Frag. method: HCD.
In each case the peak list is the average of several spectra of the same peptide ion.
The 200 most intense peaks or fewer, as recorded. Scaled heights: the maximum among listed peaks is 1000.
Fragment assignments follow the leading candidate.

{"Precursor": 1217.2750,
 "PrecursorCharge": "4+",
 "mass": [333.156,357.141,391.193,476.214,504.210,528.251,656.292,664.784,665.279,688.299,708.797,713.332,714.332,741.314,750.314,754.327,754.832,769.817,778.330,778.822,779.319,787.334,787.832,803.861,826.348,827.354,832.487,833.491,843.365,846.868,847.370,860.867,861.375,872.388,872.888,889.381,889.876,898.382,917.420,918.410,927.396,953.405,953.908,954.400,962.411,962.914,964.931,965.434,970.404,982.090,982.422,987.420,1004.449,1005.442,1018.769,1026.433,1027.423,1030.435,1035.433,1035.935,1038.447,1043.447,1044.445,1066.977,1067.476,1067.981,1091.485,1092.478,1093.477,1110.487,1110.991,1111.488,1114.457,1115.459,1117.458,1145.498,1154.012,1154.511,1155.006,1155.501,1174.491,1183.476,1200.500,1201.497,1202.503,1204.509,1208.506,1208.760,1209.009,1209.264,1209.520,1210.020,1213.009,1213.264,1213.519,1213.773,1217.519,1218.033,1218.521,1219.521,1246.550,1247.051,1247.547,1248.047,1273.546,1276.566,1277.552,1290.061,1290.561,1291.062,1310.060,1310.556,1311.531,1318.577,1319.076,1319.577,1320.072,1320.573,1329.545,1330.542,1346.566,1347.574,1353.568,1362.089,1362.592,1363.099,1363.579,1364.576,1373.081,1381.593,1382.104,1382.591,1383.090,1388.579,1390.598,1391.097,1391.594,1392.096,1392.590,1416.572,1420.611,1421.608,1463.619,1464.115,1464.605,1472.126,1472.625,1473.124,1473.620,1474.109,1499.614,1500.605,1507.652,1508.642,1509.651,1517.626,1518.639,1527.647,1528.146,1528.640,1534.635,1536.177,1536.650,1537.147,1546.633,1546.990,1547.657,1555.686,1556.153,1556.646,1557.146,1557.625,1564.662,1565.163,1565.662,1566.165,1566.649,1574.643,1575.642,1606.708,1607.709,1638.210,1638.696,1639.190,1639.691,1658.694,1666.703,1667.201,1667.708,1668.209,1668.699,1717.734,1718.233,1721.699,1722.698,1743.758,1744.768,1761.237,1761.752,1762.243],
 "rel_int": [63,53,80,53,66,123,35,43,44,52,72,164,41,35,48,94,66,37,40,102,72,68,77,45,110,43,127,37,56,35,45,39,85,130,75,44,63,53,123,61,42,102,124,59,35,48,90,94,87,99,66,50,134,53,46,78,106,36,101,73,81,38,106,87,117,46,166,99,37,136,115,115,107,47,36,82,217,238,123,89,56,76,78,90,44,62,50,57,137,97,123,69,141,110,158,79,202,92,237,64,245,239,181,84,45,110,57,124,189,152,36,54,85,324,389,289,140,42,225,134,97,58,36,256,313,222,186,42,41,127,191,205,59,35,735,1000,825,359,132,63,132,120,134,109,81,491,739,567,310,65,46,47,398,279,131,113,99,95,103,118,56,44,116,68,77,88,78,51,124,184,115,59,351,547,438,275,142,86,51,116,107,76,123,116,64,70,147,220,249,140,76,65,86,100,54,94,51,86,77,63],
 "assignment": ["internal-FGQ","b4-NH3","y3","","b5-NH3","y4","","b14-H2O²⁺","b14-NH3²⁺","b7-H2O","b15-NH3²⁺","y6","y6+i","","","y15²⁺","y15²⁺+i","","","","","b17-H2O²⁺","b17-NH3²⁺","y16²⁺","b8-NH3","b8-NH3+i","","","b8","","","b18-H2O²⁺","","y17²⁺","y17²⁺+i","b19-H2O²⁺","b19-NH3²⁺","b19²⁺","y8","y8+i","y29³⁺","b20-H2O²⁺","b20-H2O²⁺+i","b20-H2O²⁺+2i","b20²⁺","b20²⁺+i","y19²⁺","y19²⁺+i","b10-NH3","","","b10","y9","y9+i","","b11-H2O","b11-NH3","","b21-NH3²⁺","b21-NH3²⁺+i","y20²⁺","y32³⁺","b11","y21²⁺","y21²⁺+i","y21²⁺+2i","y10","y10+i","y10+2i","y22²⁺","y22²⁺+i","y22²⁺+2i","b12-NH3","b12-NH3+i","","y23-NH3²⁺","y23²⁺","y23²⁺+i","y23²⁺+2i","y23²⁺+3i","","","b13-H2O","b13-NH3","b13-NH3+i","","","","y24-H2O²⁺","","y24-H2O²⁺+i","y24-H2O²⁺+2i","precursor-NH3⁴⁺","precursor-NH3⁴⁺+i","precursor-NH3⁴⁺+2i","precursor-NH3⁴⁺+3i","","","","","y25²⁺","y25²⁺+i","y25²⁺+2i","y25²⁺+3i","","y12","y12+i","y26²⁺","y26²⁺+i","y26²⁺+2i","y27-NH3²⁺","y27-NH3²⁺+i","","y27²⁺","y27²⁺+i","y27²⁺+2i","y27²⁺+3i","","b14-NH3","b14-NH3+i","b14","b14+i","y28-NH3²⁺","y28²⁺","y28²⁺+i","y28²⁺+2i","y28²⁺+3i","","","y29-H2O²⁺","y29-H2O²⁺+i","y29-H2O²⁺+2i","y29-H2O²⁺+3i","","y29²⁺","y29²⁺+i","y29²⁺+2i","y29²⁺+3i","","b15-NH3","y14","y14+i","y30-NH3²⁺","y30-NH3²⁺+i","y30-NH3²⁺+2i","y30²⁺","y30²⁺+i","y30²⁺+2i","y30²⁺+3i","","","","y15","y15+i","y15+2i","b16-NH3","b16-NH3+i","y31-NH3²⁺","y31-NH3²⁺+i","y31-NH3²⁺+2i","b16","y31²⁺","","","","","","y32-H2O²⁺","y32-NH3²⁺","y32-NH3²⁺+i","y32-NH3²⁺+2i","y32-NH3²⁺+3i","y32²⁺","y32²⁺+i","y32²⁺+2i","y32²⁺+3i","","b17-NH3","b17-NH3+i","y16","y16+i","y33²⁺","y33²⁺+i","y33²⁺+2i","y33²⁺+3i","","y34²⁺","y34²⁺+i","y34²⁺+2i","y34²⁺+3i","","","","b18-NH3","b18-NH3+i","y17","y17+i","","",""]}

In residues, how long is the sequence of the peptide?
50 residues long.

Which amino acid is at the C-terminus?
Arginine, R.

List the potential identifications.
QTSGFGQHGSGSSQSTGFGQYGSGSGQSSGFGQHVSGSGQSSGFGQHESR - firm, 99%

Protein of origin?
Filaggrin-2 (FLG2, Q5D862), residues 638 to 687.